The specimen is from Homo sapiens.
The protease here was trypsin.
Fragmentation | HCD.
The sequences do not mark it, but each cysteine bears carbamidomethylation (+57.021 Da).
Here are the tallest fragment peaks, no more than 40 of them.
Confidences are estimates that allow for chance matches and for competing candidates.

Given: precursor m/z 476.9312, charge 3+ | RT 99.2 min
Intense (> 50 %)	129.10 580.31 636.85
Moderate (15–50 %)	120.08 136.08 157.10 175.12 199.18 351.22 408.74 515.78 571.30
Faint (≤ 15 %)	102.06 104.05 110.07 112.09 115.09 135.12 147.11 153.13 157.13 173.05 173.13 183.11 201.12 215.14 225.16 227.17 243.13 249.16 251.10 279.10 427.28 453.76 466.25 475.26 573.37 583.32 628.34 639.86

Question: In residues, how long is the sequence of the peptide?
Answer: 11 residues in total.

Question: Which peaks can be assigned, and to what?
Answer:
| m/z | ion |
|---|---|
| 175.12 | y1 +R |
| 351.22 | y5(2+) |
| 408.74 | y6(2+) +D |
| 466.25 | y7(2+) +D |
| 515.78 | y8(2+) +V |
| 580.31 | y9(2+) +E |
| 636.85 | y10(2+) +I |
| 157.10 | b1 +[+43.0058]-L |
| 571.30 | b9(2+) |
| 628.34 | y10-NH3(2+) |
| 129.10 | a1 |
| 215.14 | IE-CO internal |
| 243.13 | IE internal |
| 102.06 | imm(E) |
| 112.09 | imm(R-NH3) |

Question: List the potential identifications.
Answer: [+43.0058]-LIEVDDERKLR
Est. probability: 0.99

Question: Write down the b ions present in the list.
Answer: b1 and b9.

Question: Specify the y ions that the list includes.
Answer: y1, y5, y6, y7, y8, y9 and y10.

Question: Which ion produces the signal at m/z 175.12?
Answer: The signal at m/z 175.12 corresponds to y1, namely the last residue (R), charge 1+.